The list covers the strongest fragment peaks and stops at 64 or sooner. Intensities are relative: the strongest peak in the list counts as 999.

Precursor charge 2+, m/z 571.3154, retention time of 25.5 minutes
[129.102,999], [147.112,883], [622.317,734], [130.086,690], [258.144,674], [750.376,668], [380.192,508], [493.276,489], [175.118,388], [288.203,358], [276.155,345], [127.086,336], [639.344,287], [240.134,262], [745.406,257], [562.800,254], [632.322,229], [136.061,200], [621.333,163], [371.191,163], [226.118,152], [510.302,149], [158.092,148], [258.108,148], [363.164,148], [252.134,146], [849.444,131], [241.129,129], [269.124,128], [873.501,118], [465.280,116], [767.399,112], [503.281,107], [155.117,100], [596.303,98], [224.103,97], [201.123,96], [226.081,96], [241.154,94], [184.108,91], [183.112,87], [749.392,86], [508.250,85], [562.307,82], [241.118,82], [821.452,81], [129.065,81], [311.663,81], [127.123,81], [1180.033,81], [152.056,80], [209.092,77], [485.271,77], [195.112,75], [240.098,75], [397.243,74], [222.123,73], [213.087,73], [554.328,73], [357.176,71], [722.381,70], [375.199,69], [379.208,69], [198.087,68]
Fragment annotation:
147.112  y1 +K
276.155  y2 +E
503.281  y4 +QV
632.322  y5 +E
745.406  y6 +L
873.501  y7 +K
269.124  b2 +(+26)-QN
510.302  b4 +KL
639.344  b5 +E
767.399  b6 +Q
129.102  y1-H2O
130.086  y1-NH3
258.144  y2-H2O
485.271  y4-H2O
379.208  b3-H2O
380.192  b3-NH3
493.276  b4-NH3
621.333  b5-H2O
622.317  b5-NH3
311.663  b5-NH3(2+)
749.392  b6-H2O
750.376  b6-NH3
375.199  b6-H2O(2+)
849.444  b7-NH3
127.086  a1
241.129  a2
562.307  precursor-H2O(2+)
562.800  precursor-NH3(2+)
240.098  int. EQ-H2O
258.108  int. EQ
357.176  int. EQV
371.191  int. LEQ
Assignment: (+26)-QNKLEQVEK
Match probability: 0.60
Other possibilities: none of these [0.40]
Neutral mass: 1140.616 Da

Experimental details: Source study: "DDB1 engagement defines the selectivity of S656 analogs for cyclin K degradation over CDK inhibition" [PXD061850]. The sample was obtained from Homo sapiens. The study characterises S656, a molecular glue degrader that drives CRL4-dependent degradation of cyclin K, found in a phenotypic screen of primary acute myeloid leukemia specimens. Whole-proteome mass spectrometry compared OCI-AML5 cells treated for 5 hours with 8 µM S656 or DMSO vehicle in biological triplicate. Digested with trypsin. The mass spectrometer used was Q Exactive HF, with HCD as the fragmentation method.